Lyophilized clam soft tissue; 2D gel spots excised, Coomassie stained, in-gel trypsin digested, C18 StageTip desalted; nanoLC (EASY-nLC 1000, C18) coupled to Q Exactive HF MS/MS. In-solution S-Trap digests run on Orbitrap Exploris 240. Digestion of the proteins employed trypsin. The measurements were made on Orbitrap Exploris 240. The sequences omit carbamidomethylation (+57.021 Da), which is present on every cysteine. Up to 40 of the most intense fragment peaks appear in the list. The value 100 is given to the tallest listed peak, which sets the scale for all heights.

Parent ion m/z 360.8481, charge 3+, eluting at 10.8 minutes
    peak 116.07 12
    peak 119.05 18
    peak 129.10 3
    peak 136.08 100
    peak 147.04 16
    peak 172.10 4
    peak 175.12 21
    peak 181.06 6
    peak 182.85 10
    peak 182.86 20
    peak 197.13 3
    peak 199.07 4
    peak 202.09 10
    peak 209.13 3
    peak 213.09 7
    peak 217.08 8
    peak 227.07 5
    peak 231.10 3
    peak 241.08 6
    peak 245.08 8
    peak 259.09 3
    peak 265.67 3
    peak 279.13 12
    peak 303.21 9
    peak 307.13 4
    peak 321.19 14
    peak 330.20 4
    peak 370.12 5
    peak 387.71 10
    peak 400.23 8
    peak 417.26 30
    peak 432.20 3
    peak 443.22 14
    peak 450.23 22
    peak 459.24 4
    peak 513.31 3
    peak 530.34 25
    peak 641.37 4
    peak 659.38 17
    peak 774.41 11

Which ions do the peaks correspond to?
y1 at 175.12, y2 at 303.21, y3 at 417.26, y3++ at 209.13, y4 at 530.34, y4++ at 265.67, y5 at 659.38, y5++ at 330.20, y6 at 774.41, y6++ at 387.71, y7++ at 459.24, b2 at 307.13, y3-NH3 at 400.23, y4-NH3 at 513.31, y5-H2O at 641.37, y5-H2O++ at 321.19, y7-H2O++ at 450.23, a2 at 279.13, internal-DE-CO at 217.08, internal-DE-H2O at 227.07, internal-E[+14.0157]D-CO at 231.10, internal-E[+14.0157]D-H2O at 241.08, internal-DE at 245.08, internal-E[+14.0157]D at 259.09, imm(Y) at 136.08

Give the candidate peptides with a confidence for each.
YE[+14.0157]DEINKR (very likely)